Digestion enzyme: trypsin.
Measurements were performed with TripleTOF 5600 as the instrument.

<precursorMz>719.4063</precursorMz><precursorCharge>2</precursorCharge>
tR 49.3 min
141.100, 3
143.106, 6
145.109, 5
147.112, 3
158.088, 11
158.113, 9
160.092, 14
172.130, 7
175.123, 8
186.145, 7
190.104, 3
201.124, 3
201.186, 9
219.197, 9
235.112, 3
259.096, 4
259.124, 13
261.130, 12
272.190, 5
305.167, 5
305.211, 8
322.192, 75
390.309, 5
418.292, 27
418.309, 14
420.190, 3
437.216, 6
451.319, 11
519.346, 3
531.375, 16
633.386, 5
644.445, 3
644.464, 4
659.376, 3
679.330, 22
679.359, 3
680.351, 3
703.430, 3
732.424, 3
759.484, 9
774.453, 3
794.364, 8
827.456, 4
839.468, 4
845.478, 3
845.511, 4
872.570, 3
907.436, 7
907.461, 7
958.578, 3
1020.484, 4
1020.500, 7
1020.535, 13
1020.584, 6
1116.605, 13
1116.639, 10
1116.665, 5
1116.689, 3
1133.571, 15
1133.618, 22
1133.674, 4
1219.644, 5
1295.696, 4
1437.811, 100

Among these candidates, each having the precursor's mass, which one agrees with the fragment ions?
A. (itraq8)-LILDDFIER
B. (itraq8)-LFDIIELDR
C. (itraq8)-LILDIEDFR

Answer: C ((itraq8)-LILDIEDFR). Per candidate, the matched b and y ions number 8 for A, 2 for B and 12 for C.

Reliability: 99%
Peak assignments:
305.211: tag ion
322.192: y2
390.309: a1
418.292: b1
420.190: y3-NH3
437.216: y3
531.375: b2
644.464: b3
679.330: y5
759.484: b4
794.364: y6
872.570: b5
907.461: y7
1020.535: y8
1116.639: b7
1437.811: parent